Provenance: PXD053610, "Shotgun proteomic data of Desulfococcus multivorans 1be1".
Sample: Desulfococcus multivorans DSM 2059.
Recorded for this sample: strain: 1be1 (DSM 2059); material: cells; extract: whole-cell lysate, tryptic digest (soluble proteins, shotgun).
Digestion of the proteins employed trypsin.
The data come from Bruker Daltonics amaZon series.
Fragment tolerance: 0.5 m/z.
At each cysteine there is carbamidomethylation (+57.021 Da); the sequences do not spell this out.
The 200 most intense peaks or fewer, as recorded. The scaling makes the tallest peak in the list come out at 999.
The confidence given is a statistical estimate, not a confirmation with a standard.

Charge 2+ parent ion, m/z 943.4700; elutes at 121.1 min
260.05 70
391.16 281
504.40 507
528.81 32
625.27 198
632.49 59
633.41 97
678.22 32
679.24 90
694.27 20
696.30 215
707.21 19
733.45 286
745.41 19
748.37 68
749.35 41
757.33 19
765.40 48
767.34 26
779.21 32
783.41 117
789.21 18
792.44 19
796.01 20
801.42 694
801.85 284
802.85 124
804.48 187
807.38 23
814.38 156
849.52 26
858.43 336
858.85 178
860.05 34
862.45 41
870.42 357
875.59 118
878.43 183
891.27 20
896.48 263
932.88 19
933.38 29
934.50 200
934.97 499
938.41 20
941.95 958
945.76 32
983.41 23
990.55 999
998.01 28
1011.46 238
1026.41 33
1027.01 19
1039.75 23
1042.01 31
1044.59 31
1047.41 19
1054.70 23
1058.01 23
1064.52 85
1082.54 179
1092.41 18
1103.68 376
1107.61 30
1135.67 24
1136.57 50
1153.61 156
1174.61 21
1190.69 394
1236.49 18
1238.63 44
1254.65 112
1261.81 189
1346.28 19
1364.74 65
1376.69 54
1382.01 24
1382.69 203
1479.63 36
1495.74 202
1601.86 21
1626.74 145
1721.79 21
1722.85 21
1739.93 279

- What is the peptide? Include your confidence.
  VANPQDASIDAATQIMIK, confident

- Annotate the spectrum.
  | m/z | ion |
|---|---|
| 391.16 | y3 |
| 504.40 | y4 |
| 625.27 | b6 |
| 632.49 | y5 |
| 678.22 | b7-H2O |
| 679.24 | b7-NH3 |
| 696.30 | b7 |
| 733.45 | y6 |
| 765.40 | b8-H2O |
| 783.41 | b8 |
| 801.42 | y15++ |
| 804.48 | y7 |
| 849.52 | y16-H2O++ |
| 858.43 | y16++ |
| 875.59 | y8 |
| 878.43 | b9-H2O |
| 896.48 | b9 |
| 934.97 | p-H2O++ |
| 983.41 | a10 |
| 990.55 | y9 |
| 1011.46 | b10 |
| 1064.52 | b11-H2O |
| 1082.54 | b11 |
| 1103.68 | y10 |
| 1135.67 | b12-H2O |
| 1136.57 | b12-NH3 |
| 1153.61 | b12 |
| 1190.69 | y11 |
| 1254.65 | b13 |
| 1261.81 | y12 |
| 1364.74 | b14-H2O |
| 1376.69 | y13 |
| 1382.69 | b14 |
| 1495.74 | b15 |
| 1601.86 | y15 |
| 1626.74 | b16 |
| 1721.79 | b17-H2O |
| 1739.93 | b17 |

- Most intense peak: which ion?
  m/z 990.55 is y9: the last 9 residues (DAATQIMIK), charge 1+.

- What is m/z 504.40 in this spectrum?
  The ion observed at m/z 504.40 is y4. It represents the last 4 residues (IMIK), charge 1+.

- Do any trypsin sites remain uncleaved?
  Missed sites: 0.